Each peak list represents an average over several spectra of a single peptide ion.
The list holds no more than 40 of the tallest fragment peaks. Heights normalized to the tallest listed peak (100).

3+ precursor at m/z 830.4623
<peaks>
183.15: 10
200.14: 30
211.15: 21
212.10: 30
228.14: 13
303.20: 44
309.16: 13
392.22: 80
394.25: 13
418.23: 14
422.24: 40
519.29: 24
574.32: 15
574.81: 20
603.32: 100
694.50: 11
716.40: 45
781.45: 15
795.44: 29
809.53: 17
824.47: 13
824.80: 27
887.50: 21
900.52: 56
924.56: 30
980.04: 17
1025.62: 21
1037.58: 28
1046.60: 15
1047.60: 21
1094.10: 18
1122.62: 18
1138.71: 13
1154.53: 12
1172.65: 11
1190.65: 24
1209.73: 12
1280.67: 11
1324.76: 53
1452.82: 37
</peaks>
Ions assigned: 303.20 y3; 418.23 y4; 519.29 y10++; 574.32 y11-H2O++; 574.81 y11-NH3++; 694.50 b6; 716.40 y7; 795.44 b14++; 809.53 b7; 824.47 precursor-H2O+++; 824.80 precursor-NH3+++; 887.50 b16++; 900.52 y9; 924.56 b8; 980.04 b18++; 1037.58 y10; 1094.10 b20++; 1122.62 b21++; 1209.73 b11; 1280.67 y12; 1324.76 b12; 1452.82 b13
Potential peptides:
  LRLVLVDDTLADQHAIGQIDGVK (firm)
Elemental formula: C109H185N31O35

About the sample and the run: Organism of origin: Escherichia coli. Acquired with HCD fragmentation.